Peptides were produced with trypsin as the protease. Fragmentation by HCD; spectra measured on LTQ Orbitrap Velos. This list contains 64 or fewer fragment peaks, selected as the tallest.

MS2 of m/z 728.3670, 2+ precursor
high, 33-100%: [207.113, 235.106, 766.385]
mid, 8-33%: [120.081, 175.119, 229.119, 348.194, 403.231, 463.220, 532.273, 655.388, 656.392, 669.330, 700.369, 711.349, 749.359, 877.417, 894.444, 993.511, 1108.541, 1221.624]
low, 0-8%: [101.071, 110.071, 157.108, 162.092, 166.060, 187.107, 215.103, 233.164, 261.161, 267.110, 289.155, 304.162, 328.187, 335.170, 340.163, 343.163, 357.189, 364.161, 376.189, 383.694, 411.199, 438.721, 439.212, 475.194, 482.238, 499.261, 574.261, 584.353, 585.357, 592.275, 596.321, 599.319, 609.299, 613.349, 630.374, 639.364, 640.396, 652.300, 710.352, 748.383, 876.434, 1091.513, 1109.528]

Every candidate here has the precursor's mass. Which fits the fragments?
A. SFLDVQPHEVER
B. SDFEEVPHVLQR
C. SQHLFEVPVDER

Which one? A, SFLDVQPHEVER. Matches (b and y ions) = 14 for A, 1 for B and 2 for C.

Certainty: near certain, 99%
Fragment assignments:
ion	m/z
a2	207.11
y6	766.39
b2	235.11
y9	1108.54
y8	993.51
y7	894.44
b4	463.22
y1	175.12
imm F	120.08
y10	1221.62
y7-NH3	877.42
y3	403.23
y5	669.33
y6-NH3	749.36
b3	348.19
y4	532.27
internal LD	229.12
y7-H2O	876.43
internal PHE	364.16
internal FLD	376.19
internal DV-CO	187.11
y9-NH3	1091.51
imm H	110.07
y6^2	383.69
y2	304.16
internal HE	267.11
internal PHEVE	592.28
internal FL-CO	233.16
internal LDV	328.19
imm Q	101.07
y7-NH3^2	439.21
y5-NH3	652.30
internal FL	261.16
y7-H2O^2	438.72
internal DV	215.10
y1-H2O	157.11
internal DVQ	343.16